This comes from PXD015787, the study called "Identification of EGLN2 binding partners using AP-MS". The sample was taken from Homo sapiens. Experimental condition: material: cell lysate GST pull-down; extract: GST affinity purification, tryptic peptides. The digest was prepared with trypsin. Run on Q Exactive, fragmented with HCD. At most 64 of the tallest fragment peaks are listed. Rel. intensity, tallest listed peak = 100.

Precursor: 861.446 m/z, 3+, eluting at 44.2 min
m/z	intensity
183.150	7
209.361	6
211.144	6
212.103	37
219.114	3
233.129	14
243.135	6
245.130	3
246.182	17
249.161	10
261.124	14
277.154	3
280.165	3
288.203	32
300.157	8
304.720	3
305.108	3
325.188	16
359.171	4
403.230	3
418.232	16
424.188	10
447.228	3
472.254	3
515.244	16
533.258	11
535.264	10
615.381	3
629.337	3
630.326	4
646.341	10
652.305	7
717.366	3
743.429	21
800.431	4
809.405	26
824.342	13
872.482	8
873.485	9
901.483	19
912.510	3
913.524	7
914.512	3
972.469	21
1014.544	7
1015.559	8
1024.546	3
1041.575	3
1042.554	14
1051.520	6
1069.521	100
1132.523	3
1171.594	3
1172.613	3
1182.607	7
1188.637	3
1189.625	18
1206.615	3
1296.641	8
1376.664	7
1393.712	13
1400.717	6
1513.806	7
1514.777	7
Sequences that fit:
* N[-17.0265]KKFELGLEFPNLPYYIDGDVK (possible, 50%)
Measured neutral mass: 2581.316 Da
Labelled peaks: 1069.521 is y9+, 212.103 is int(PN), 809.405 is y7+, 972.469 is y8+, 1189.625 is b10+, 246.182 is y2+, 515.244 is y5-H2O+, 325.188 is int(PNL), 418.232 is y4+, 261.124 is int(PY), 1042.554 is b9+, 233.129 is int(PY-CO), 1393.712 is y12+, 533.258 is y5+, 535.264 is y9++, 249.161 is int(YI-CO), 424.188 is int(PYY), 646.341 is y6+, 1296.641 is y11+, 300.157 is int(ELG), 183.150 is int(LP-CO), 1513.806 is b13+, 1182.607 is y10+, 1376.664 is y12-NH3+, 913.524 is b8+, 1051.520 is y9-H2O+, 211.144 is int(LP), 243.135 is int(EL), 1400.717 is b12+, 359.171 is int(FPN), 630.326 is b5+, 800.431 is b7+, 1024.546 is b9-H2O+, 472.254 is int(FPNL), 245.130 is int(FP), 277.154 is int(YI)